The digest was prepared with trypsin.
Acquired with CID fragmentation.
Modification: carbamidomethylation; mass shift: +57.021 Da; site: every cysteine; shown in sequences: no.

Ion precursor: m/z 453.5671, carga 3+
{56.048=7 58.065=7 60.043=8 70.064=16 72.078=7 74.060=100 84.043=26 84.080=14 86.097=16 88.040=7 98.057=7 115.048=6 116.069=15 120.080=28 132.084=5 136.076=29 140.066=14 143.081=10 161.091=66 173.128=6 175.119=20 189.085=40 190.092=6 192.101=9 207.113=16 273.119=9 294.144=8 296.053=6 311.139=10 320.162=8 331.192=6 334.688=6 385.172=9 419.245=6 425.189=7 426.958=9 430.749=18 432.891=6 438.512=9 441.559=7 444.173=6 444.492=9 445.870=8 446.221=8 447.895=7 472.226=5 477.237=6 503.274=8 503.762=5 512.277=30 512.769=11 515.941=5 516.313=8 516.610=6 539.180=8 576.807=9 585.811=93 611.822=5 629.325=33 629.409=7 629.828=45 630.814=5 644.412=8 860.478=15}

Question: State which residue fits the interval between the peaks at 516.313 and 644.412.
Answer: A residue mass of 128.095, that of lysine (K), matches the observed gap of 128.099.

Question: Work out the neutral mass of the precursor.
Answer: 1357.679 Da, i.e. (m/z − 1.00728) × 3.

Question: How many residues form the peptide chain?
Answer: Its length is 11 residues.

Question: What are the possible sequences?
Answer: TSFYTDKEVIR - probable, 90%

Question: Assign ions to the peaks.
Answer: 74.060 -> a1; 84.043 -> imm E-18; 84.080 -> imm K-17; 86.097 -> imm L/I; 88.040 -> imm D; 120.080 -> imm F; 136.076 -> imm Y; 161.091 -> a2; 175.119 -> y1; 189.085 -> b2; 311.139 -> int FY; 430.749 -> y7^2+; 447.895 -> prec-17^3+; 503.274 -> y8-18^2+; 503.762 -> y8-17^2+; 512.277 -> y8^2+; 516.313 -> y4; 576.807 -> y9-18^2+; 585.811 -> y9^2+; 629.325 -> y10^2+; 629.828 -> y10^2+ M+1; 644.412 -> y5; 860.478 -> y7

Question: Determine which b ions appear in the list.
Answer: b2.

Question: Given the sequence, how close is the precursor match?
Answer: Expected m/z 453.5699; deviation -6.1 ppm.

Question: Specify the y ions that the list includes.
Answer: y1, y4, y5, y7, y8, y9 and y10.

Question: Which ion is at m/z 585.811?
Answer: The signal at m/z 585.811 is annotated y9^2+: the last 9 residues (FYTDKEVIR), charge 2+.